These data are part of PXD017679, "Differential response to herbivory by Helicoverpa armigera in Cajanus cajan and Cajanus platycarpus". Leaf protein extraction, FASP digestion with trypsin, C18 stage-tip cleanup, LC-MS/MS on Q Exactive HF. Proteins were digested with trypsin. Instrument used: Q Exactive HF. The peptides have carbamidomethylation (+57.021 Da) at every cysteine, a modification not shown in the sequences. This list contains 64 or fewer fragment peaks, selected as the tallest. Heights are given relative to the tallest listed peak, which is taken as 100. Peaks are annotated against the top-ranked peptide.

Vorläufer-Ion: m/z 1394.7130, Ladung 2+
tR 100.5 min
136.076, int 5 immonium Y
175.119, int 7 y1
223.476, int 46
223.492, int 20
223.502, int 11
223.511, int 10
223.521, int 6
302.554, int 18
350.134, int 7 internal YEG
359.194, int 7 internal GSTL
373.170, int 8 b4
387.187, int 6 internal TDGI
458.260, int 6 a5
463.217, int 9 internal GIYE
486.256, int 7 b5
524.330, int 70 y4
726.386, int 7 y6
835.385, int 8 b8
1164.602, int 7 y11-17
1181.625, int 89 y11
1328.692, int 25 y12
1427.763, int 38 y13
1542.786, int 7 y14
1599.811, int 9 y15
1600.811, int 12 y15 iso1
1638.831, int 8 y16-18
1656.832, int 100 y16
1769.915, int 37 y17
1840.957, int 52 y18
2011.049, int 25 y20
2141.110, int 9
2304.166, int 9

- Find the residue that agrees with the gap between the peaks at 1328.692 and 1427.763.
  The observed gap, 99.071, agrees with the residue mass of valine (V), 99.068.

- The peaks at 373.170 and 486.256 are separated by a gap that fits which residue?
  A residue mass of 113.084, that of leucine or isoleucine (L/I), matches the observed gap of 113.086.

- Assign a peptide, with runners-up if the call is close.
  VTDGIYEGIAIGGDVFPGSTLSDHVLR
Confidence: 99%
Other possibilities: none found

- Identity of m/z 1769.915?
  That peak, m/z 1769.915, is y17: the last 17 residues (IGGDVFPGSTLSDHVLR), charge 1+.

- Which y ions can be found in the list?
  y1, y4, y6, y11, y12, y13, y14, y15, y16, y17, y18 and y20.

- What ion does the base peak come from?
  The peak at m/z 1656.832 is y16: the last 16 residues (GGDVFPGSTLSDHVLR), charge 1+.